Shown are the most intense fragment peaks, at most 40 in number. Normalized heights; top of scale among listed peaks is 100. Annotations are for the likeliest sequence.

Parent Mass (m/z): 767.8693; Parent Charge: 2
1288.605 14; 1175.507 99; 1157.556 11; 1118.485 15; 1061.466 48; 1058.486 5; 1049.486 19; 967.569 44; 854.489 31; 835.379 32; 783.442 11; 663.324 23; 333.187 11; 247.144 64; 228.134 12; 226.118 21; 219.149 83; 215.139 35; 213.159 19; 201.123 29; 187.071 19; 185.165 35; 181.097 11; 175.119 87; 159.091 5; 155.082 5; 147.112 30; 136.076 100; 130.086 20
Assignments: 175.119: y1, 333.187: y3, 663.324: y6, 835.379: y8, 1061.466: y10, 1118.485: y11, 1175.507: y12, 1288.605: y13, 247.144: b2, 219.149: a2, 155.082: int GP, 185.165: int VI-CO, 187.071: int Q(+0.98)G, 213.159: int VI, 215.139: int LT, 228.134: int IGG
First choice: FVIGGPQ(+0.98)GDC(+57.02)GLTGR (95%)
Modifications: deamidation on Q7 and carbamidomethylation on C10; Chemical formula: C65H103N19O22S; Mass error: -0.3 ppm; Matched intensity: 64%; Residues the ladder does not order: F1-V2, P6-Q7, G8-D9, C10-L12, T13-G14

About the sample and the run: Digestion protease: trypsin. Spectrometer: Q Exactive.